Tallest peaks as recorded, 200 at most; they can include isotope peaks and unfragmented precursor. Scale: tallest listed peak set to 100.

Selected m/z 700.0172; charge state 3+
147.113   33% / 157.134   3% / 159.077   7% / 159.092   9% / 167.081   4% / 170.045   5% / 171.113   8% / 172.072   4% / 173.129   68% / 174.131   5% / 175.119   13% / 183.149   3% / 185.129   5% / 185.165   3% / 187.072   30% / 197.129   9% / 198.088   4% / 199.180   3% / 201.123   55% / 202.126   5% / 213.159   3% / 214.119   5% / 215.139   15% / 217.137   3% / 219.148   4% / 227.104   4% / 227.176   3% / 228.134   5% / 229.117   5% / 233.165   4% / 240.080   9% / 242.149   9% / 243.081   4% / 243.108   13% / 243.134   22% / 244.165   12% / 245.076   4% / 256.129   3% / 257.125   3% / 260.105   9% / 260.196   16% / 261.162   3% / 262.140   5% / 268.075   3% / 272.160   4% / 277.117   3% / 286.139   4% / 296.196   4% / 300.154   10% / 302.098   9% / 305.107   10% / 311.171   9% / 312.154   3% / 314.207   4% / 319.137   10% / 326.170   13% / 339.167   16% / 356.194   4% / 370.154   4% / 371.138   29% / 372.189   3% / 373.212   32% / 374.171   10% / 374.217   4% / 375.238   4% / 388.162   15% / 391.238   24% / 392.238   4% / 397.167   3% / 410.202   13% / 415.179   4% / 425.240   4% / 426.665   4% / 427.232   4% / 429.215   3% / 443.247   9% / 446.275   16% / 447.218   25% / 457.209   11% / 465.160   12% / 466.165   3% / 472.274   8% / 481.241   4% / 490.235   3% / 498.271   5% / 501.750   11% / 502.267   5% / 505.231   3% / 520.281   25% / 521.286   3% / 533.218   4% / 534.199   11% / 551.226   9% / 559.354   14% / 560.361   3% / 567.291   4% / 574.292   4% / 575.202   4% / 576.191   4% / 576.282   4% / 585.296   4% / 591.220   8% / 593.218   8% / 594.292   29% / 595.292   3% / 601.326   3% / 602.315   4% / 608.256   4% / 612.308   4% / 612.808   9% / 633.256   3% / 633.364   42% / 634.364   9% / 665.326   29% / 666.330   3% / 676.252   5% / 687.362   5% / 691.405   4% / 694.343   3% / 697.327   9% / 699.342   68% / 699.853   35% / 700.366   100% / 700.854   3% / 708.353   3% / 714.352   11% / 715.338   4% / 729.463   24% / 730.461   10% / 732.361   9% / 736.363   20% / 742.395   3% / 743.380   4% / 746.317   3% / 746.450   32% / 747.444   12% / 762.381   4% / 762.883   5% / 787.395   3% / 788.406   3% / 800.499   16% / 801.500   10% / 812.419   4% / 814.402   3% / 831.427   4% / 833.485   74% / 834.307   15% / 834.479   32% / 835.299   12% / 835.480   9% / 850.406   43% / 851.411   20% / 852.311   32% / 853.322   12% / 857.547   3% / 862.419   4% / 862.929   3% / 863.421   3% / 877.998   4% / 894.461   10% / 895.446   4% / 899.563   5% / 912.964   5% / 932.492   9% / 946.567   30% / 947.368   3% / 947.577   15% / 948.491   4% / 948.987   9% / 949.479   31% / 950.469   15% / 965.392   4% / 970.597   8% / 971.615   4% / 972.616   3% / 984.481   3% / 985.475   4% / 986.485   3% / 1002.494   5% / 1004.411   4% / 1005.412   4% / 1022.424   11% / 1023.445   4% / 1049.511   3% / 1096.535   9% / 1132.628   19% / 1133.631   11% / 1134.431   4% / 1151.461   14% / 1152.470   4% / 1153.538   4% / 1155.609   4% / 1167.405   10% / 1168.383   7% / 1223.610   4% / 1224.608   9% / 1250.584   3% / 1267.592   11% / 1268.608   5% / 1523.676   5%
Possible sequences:
- QNLAASFVNGFVNAAFGQDK (prob. 0.99)
Mods: none
Calculated mass: 2097.0280 Da
Matched intensity: 19%
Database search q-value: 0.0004
Residues whose order the peaks leave open: N9-G10, G17-Q18
Annotated peaks:
147.113,y1
243.108,b2
257.125,int(NAA)
262.140,y2
339.167,b3-NH3
356.194,b3
372.189,y3-H2O
410.202,b4-NH3
427.232,b4
429.215,y4-H2O
447.218,y4
481.241,b5-NH3
498.271,b5
567.291,b6-H2O
576.282,y5-H2O
585.296,b6
594.292,y5
595.292,y5 iso1
665.326,y6
666.330,y6 iso1
694.343,parent-NH3(3+)
714.352,b7-H2O
715.338,b7-NH3
732.361,b7
736.363,y7
814.402,b8-NH3
831.427,b8
850.406,y8
851.411,y8 iso1
949.479,y9
984.481,b10-H2O
985.475,y19(2+)
1002.494,b10
1096.535,y10
1250.584,y12-NH3
1267.592,y12
Probable co-eluting peptide: QMQYGEDLGELSLIEMLK [z=3] - b2 260.105, y2 260.196, y3 391.238, y4 520.281, b4 551.226, y5 633.364, y6 746.450, y7 833.485, y8 946.567, b9 1022.424, y10 1132.628, b10 1151.461

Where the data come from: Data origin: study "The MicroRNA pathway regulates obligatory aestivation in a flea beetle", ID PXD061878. The sample is from Psylliodes chrysocephalus. Experimental condition: material: whole body, adult females (pool of 4). Peptides were generated by digestion with trypsin. Acquisition: HCD on Q Exactive.